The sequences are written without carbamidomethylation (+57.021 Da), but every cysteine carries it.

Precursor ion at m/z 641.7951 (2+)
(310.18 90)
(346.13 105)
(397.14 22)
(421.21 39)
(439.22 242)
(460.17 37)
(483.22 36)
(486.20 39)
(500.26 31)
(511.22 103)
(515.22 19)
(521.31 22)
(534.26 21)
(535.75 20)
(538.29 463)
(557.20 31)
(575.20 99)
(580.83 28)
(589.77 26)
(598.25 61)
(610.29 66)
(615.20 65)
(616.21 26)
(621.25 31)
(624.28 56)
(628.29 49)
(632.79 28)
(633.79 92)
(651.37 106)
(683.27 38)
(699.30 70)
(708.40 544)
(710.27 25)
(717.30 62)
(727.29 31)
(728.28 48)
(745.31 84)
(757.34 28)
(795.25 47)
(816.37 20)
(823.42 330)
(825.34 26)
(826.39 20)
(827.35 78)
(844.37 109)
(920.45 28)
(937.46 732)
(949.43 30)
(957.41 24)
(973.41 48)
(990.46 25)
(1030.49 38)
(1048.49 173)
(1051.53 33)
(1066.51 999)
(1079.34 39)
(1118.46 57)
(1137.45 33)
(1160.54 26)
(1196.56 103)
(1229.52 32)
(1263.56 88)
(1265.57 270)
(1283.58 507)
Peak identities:
310.18	y2
439.22	y3
538.29	y4
651.37	y5
708.40	y6
823.42	y7
937.46	y8
1066.51	y9
346.13	b3
460.17	b4
575.20	b5
745.31	b7
844.37	b8
973.41	b9
421.21	y3-H2O
920.45	y8-NH3
1048.49	y9-H2O
589.77	y10-NH3++
615.20	b6-NH3
727.29	b7-H2O
728.28	b7-NH3
827.35	b8-NH3
1118.46	b10-H2O
632.79	prec-H2O++
Best candidate: SQ(deam)ENDGIVEYK - confident
Modifications: deamidation on Q2 | Elemental formula: C54H83N13O23 | Precursor error: +2.5 ppm

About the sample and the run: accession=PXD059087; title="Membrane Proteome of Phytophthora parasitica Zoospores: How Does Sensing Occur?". The analysed material came from Phytophthora nicotianae. Sample details: material: zoospore flagella membrane fraction; time: zoospore stage; medium: V8 liquid medium, then 2% water agar for 7 days, zoospores released in water; extract: membrane-enriched (Mem-PER), SDS-PAGE gel band in-gel tryptic digest. The digesting enzyme was trypsin. The mass spectrometer was timsTOF Pro.